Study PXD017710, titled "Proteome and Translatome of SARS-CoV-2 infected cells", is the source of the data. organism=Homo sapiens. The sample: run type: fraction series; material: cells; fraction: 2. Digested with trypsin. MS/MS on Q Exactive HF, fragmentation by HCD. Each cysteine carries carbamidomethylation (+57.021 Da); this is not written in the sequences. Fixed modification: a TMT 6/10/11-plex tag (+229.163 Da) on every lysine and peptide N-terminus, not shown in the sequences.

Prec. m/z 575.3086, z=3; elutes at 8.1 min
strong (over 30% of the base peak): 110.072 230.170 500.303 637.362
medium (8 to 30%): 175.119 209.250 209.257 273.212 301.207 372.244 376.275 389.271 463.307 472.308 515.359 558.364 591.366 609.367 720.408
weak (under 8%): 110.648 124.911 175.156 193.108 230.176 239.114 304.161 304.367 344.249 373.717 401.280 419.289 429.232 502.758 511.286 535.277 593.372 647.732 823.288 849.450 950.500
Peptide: AAQHHTEEQSK [near certain, 99%]
Modified residues: only the fixed ones
Elemental formula: C67[13C]8H120N20[15N]2O24
Matched intensity: 72%
Backbone bonds with an ion: 10 of 10
Protein match: RNA-binding protein 28 (RBM28, Q9NW13)
Residues: 623-633
Protein's organism: Homo sapiens
Precursor neutral mass: 1722.904 Da
Residues whose order the peaks leave open: none
Annotated peaks:
110.072: imm(H)
230.170: cleaved tag
239.114: internal HT
273.212: a1
301.207: b1
344.249: a2
372.244: b2
376.275: y1
429.232: b6-H2O(2+)
463.307: y2
472.308: a3
500.303: b3
502.758: b7(2+)
535.277: y7-H2O(2+)
591.366: y3
609.367: a4
637.362: b4
720.408: y4
849.450: y5
950.500: y6